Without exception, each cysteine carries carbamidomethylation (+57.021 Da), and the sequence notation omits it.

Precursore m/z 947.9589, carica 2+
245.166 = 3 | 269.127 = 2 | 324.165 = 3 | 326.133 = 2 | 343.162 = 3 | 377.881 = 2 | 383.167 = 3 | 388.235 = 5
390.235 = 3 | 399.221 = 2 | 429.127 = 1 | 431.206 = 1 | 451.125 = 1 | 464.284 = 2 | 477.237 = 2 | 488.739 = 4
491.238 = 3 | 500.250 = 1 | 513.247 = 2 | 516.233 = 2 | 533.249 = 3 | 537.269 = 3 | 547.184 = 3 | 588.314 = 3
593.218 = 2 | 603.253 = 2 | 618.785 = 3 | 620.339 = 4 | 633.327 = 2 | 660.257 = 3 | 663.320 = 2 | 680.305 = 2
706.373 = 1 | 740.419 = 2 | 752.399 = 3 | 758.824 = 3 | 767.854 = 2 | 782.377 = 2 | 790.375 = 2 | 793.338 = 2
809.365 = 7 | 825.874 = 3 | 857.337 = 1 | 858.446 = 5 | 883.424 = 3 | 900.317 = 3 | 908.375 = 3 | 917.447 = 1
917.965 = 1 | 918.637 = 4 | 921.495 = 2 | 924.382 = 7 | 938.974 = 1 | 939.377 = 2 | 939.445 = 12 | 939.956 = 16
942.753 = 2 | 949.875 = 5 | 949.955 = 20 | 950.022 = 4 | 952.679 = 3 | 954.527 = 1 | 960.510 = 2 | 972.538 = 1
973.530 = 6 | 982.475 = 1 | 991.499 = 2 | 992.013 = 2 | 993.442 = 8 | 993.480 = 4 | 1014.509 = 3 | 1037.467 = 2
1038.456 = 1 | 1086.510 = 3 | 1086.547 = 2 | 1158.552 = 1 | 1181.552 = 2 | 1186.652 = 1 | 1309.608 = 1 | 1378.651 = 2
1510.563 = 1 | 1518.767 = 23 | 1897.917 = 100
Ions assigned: 343.162 -> internal-AAAE; 388.235 -> y4; 500.250 -> y5-NH3; 533.249 -> b4; 588.314 -> y6; 618.785 -> b10 2+; 680.305 -> b5; 809.365 -> b6; 858.446 -> y9; 924.382 -> b7; 939.445 -> prec-NH3 2+; 1037.467 -> b8; 1086.547 -> y11; 1378.651 -> b12; 1518.767 -> y14
What it could be:
- NFDRFEDLQAAAEAAAR, 0.99
Formula: C81H123N25O28; Calculated mass: 1893.8969 Da; Precursor error: +3.3 ppm; Matched intensity: 22%; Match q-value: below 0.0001; From protein: DNA ligase (ligA, B8H5Y7); Position in protein: 555-571; Protein's organism: Caulobacter vibrioides; Measured neutral mass: 1893.903 Da; Stretches of unproven order: N1-D3, Q9-A10, A14-R17

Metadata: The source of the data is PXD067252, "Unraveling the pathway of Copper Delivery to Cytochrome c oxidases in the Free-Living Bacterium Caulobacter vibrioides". Taxonomy: Caulobacter vibrioides NA1000. Sample conditions: strain: NA1000; material: whole cells. Protease used: trypsin. These spectra were measured on timsTOF Pro.